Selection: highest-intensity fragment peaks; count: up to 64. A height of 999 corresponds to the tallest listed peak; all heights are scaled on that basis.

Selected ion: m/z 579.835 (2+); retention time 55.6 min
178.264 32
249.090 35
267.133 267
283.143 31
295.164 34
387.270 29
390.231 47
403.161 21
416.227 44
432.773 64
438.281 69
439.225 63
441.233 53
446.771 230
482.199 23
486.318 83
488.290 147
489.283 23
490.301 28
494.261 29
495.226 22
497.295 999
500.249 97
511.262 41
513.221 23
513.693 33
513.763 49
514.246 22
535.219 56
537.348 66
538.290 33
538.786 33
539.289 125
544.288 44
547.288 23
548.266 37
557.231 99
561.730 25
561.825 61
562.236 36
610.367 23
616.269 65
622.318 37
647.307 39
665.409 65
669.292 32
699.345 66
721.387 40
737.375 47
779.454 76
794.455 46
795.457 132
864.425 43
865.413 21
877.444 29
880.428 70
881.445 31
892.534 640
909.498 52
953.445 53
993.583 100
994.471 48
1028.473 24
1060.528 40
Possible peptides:
1. RPAIVQNITF | 99%
Chemical formula: C53H87N15O14 | Matched intensity: 55% | Cleavages seen: 6 of 9 | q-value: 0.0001 | Protein: Muskelin (MKLN1, Q9UL63) | Position in protein: 64-73 | Taxon: Homo sapiens | Precursor neutral mass: 1157.655 Da | Order not shown by the fragments: R1-I4
Interpreted peaks: 267.13 is y2 | 494.26 is y4 | 622.32 is y5 | 721.39 is y6 | 438.28 is b4 | 537.35 is b5 | 665.41 is b6 | 779.45 is b7 | 390.23 is b7++ | 892.53 is b8 | 446.77 is b8++ | 993.58 is b9 | 497.30 is b9++ | 488.29 is b9-H2O++

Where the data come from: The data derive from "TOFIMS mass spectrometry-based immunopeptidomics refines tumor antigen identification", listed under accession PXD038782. The specimen is from Homo sapiens. Sample conditions: extract: HLA ligand immunoaffinity purification; method: Orbitrap Fusion Lumos DDA. These are peptides measured without any protease digest. Precursors were fragmented using CID.